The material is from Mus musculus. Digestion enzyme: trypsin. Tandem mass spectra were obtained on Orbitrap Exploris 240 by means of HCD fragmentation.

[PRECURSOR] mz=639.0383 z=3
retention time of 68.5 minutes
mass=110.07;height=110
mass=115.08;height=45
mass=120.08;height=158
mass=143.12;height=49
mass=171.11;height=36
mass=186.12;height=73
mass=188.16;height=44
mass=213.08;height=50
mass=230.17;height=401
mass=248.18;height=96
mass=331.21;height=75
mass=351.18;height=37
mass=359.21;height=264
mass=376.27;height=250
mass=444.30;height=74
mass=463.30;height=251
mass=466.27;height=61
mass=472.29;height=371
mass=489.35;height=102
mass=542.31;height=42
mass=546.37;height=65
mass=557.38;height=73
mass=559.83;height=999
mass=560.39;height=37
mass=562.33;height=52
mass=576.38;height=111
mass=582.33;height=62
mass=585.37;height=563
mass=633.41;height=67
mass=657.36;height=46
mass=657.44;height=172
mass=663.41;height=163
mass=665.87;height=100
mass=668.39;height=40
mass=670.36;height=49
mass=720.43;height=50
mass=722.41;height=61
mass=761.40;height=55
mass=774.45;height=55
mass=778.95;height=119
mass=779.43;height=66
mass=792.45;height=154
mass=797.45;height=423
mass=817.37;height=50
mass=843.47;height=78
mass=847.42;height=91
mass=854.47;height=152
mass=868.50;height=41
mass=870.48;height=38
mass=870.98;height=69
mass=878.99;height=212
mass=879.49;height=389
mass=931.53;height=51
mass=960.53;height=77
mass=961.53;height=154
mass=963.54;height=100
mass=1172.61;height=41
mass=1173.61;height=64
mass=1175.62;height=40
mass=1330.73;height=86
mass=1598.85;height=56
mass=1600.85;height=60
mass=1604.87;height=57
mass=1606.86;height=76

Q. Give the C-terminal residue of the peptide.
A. Residue: lysine (K).

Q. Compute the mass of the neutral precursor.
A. 1914.093 Da, the result of (m/z minus 1.00728) times 3.

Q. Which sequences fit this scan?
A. [+229.1629]-ELLPN[+0.9840]GLRESISK[+229.1629]
ID confidence: almost certain, 99%

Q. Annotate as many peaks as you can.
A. y1 376.27 | y2 463.30 | y3 576.38 | y4 663.41 | y5 792.45 | y8^2 559.83 | y10 1330.73 | y10^2 665.87 | y11^2 722.41 | y12^2 778.95 | b1 359.21 | b2 472.29 | b3 585.37 | b5 797.45 | b6 854.47 | b8^2 562.33 | b10^2 670.36 | y5-H2O 774.45 | y6-NH3 931.53 | y6-NH3^2 466.27 | y10-NH3^2 657.36 | a1 331.21 | a2 444.30 | a3 557.38 | int. GL-CO 143.12 | int. GL 171.11 | int. PN[+0.9840] 213.08 | whole tag 230.17